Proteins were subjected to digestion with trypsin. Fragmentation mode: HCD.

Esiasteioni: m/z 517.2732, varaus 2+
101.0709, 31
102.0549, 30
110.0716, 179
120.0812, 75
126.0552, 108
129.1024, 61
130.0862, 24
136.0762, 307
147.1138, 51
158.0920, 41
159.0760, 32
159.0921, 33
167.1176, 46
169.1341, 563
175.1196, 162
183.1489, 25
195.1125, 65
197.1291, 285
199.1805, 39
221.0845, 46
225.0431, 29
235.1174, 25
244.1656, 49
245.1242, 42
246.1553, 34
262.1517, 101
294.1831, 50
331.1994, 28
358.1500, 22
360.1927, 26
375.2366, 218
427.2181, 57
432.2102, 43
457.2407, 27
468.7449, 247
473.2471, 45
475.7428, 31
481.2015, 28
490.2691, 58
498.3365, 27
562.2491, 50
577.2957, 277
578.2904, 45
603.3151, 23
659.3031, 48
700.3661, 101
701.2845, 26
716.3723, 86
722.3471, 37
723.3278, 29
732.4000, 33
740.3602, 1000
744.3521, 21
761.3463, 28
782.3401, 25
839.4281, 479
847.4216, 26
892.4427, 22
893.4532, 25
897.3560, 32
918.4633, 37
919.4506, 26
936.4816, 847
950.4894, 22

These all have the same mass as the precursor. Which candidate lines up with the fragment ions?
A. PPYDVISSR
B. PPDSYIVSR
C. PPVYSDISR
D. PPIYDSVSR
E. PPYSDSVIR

PPVYSDISR, candidate C. Totals of matched b and y ions: 6 for A, 6 for B, 11 for C, 6 for D and 5 for E.

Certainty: secure, 99%
Interpreted peaks: 136.0762 is Y immonium; 158.0920 is y1-NH3; 167.1176 is a2; 169.1341 is int. PV-CO; 175.1196 is y1; 195.1125 is b2; 197.1291 is int. PV; 245.1242 is y2-NH3; 262.1517 is y2; 294.1831 is b3; 360.1927 is int. PVY; 375.2366 is y3; 468.7449 is y8 2+; 562.2491 is int. PVYSD; 577.2957 is y5; 659.3031 is b6; 722.3471 is y6-H2O; 723.3278 is y6-NH3; 740.3602 is y6; 839.4281 is y7; 918.4633 is y8-H2O; 919.4506 is y8-NH3; 936.4816 is y8